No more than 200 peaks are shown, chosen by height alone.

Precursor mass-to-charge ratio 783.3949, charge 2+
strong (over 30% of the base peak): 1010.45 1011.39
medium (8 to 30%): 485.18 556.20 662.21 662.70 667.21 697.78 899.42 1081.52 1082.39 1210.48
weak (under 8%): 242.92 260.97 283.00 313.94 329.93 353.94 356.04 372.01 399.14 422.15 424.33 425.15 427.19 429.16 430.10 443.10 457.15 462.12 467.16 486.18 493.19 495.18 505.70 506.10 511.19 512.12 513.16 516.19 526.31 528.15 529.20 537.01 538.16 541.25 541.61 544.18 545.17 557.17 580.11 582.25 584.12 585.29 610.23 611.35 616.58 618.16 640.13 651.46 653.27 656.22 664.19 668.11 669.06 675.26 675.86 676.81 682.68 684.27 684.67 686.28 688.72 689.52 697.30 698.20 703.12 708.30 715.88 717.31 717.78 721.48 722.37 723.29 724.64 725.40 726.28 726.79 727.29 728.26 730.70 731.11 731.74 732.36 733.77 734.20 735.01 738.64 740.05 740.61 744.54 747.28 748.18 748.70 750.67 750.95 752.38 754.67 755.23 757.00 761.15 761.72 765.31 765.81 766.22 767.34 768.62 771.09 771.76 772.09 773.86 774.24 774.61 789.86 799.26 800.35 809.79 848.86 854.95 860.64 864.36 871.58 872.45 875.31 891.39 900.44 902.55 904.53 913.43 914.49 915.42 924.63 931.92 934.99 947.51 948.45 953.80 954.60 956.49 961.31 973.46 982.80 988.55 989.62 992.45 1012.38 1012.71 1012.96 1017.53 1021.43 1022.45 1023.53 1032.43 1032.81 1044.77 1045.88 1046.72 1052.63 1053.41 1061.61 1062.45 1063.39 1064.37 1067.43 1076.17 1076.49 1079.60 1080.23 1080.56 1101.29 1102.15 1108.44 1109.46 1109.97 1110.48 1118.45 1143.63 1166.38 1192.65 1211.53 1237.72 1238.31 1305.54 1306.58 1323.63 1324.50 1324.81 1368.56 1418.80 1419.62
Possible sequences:
- LELEAPFVGDAYGGK [0.99]
PTMs: none
Calculated mass: 1564.7773 Da
Cleavages seen: 9 of 14
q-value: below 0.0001
Neutral mass: 1564.775 Da
Interpreted peaks:
ion	m/z
b(4)-H2O	467.16
b(4)	485.18
b(4) M+1	486.18
y(10)^2	505.70
a(5)	528.15
b(5)-H2O	538.16
b(5)	556.20
b(5) M+1	557.17
y(6)	610.23
y(6) M+1	611.35
b(6)	653.27
y(13)^2	662.21
y(7)	667.21
y(7) M+1	668.11
y(14)^2	726.79
y(8)	766.22
y(8) M+1	767.34
b(7)	800.35
b(8)	899.42
b(8) M+1	900.44
y(9)	913.43
y(9) M+1	914.49
y(10)	1010.45
y(10) M+1	1011.39
y(11)-H2O	1063.39
y(11)-H2O M+1	1064.37
y(11)	1081.52
y(11) M+1	1082.39
y(12)	1210.48
y(12) M+1	1211.53
y(13)	1323.63
y(13) M+1	1324.50

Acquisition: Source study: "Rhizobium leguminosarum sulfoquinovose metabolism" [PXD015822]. The sample is from Rhizobium cf. leguminosarum. Sample details: material: whole cell lysate; treatment: sulfoquinovose. Peptides were produced with trypsin as the protease. Instrument = LTQ Orbitrap Elite; fragmentation = CID. Fragments were measured at unit resolution, so match them within 0.5 m/z.